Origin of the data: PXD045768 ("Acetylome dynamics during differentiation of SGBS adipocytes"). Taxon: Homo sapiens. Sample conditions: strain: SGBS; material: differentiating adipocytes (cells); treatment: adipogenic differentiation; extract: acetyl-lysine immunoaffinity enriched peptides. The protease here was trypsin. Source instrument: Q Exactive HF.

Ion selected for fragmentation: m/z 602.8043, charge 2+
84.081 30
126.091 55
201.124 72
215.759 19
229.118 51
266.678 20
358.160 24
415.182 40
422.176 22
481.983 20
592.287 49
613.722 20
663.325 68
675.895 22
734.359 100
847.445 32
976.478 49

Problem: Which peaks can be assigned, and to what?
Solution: 126.091 -> K(ac)-NH3 immonium, 201.124 -> a2, 229.118 -> b2, 358.160 -> b3, 592.287 -> y4, 663.325 -> y5, 734.359 -> y6, 847.445 -> y7

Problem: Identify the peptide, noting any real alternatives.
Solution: VEEIAASK(ac)C(cam)R
Chance of being right: 0.99

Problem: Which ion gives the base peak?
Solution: Ion: y6. m/z: 734.359. Corresponds to the last 6 residues (AASKCR), charge 1+.

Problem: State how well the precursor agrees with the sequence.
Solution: By calculation the m/z is 602.8032, which means an error of +1.9 ppm.

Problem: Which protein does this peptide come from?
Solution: Large ribosomal subunit protein eL20 (RPL18A, Q02543), residues 129 to 138.

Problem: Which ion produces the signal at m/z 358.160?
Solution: For m/z 358.160, the assignment is b3: the first 3 residues (VEE), charge 1+.